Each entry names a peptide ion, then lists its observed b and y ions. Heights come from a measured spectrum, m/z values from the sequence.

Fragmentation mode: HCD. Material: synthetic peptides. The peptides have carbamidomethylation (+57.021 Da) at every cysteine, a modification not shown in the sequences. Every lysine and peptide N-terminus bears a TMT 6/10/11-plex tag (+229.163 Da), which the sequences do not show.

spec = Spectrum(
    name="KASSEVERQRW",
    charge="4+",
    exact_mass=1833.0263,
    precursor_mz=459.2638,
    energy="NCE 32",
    moz=[205.097, 294.218, 323.183, 329.736, 361.198, 373.252, 387.704, 416.768, 437.238, 449.266, 481.290, 489.257, 491.952, 530.824, 543.986, 545.275, 588.791, 595.345, 624.310],
    height=[3, 4, 16, 3, 2, 6, 1, 23, 32, 13, 100, 10, 8, 17, 2, 2, 3, 12, 9],
    ion=["y1", "b1++", "y4++", "b2++", "y2", "b3++", "y5++", "b4++", "y6++", "b8+++", "b5++", "y3", "b9+++", "b6++", "b10+++", "y8++", "y9++", "b7++", "y10++"]
)

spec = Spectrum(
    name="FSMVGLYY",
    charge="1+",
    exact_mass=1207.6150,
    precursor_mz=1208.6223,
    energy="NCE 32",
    moz=[345.145, 377.239, 464.271, 595.311, 694.380, 751.401, 864.485, 1027.548],
    height=[3, 22, 38, 84, 59, 100, 76, 32],
    ion=["y2", "b1", "b2", "b3", "b4", "b5", "b6", "b7"]
)

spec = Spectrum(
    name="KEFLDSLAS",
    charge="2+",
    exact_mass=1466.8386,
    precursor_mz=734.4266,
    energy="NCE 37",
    moz=[106.050, 177.087, 488.815, 546.329, 587.428, 589.845, 646.387, 681.905, 716.471, 863.539, 1091.650, 1178.682],
    height=[2, 4, 8, 100, 2, 50, 9, 4, 2, 2, 4, 2],
    ion=["y1", "y2", "b4++", "b5++", "b1", "b6++", "b7++", "b8++", "b2", "b3", "b5", "b6"]
)

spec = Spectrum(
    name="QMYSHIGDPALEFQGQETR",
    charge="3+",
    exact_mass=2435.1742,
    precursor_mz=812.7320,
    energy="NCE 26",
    moz=[276.167, 438.715, 495.257, 523.768, 581.282, 590.289, 629.808, 638.320, 665.327, 718.348, 721.869, 739.365, 786.390, 859.924, 865.416, 876.424, 994.459, 1107.543, 1161.556, 1275.633, 1447.681],
    height=[5, 33, 14, 14, 100, 5, 5, 19, 19, 5, 10, 5, 14, 5, 10, 14, 10, 10, 10, 24, 10],
    ion=["y2", "b5++", "b6++", "b7++", "b8++", "y5", "b9++", "y11++", "b10++", "y6", "b11++", "b4", "b12++", "b13++", "y7", "b5", "y8", "y9", "b8", "y11", "y13"]
)